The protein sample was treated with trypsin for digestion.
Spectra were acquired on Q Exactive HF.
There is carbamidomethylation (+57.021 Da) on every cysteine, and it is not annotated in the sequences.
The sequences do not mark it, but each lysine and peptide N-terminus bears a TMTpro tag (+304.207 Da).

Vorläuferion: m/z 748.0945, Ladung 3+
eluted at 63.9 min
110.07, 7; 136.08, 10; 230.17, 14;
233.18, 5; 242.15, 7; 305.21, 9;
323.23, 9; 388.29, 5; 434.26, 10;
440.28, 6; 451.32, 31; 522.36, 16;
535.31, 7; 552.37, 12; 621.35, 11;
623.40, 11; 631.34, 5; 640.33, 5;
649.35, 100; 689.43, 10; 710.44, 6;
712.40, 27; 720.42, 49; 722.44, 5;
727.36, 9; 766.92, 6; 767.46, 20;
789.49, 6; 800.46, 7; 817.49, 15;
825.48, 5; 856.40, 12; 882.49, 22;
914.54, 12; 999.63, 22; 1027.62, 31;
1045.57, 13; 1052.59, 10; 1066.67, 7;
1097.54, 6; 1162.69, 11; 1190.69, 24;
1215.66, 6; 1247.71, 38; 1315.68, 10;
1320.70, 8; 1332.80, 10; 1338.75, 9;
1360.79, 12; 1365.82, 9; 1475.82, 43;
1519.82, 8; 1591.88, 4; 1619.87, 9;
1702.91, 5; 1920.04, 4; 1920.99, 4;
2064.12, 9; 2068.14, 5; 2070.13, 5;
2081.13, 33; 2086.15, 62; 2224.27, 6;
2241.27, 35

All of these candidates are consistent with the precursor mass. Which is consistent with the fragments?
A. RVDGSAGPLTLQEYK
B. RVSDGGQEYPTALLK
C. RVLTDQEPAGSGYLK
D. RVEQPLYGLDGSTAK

D, peptide RVEQPLYGLDGSTAK.

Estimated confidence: firm
Fragment annotation: y1 +K 451.32 | y2 +A 522.36 | y3 +T 623.40 | y4 +S 710.44 | y5 +G 767.46 | y6 +D 882.49 | y8 +GL 1052.59 | y9 +Y 1215.66 | b3 +RVE 689.43 | b4 +Q 817.49 | b5 +P 914.54 | b6 +L 1027.62 | b7 +Y 1190.69 | b8 +G 1247.71 | b9 +L 1360.79 | b10 +D 1475.82 | b11²⁺ +G 766.92 | b12 +S 1619.87 | b4-NH3 800.46 | b13-H2O 1702.91 | a4 789.49 | a6 999.63 | a7 1162.69 | a9 1332.80 | a12 1591.88 | immonium Y 136.08 | intact tag 305.21